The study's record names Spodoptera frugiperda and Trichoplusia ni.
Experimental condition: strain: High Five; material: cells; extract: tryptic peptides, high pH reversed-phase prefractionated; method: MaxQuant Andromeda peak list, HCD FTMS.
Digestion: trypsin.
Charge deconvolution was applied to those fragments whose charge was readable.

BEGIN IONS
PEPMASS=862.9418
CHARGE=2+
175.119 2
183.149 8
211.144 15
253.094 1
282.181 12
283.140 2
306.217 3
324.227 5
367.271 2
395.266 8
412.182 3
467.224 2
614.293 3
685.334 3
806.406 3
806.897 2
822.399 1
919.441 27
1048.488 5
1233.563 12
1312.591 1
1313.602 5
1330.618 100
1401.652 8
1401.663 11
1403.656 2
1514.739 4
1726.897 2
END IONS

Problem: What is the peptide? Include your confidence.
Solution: LPIAPGQEPHAFYER
Assignment confidence: almost certain
Alternatives: nothing close

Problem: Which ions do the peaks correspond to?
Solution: 175.12 is y(1)+; 183.15 is a(2)+; 211.14 is b(2)+; 282.18 is int. PIA; 283.14 is int. PGQ; 306.22 is b(3)-H2O+; 324.23 is b(3)+; 367.27 is a(4)+; 395.27 is b(4)+; 412.18 is int. PGQE; 467.22 is y(3)+; 614.29 is y(4)+; 685.33 is y(5)+; 806.41 is y(14)++; 822.40 is y(6)+; 919.44 is y(7)+; 1048.49 is y(8)+; 1233.56 is y(10)+; 1312.59 is y(11)-H2O+; 1313.60 is y(11)-NH3+; 1330.62 is y(11)+; 1401.65 is y(12)+; 1514.74 is y(13)+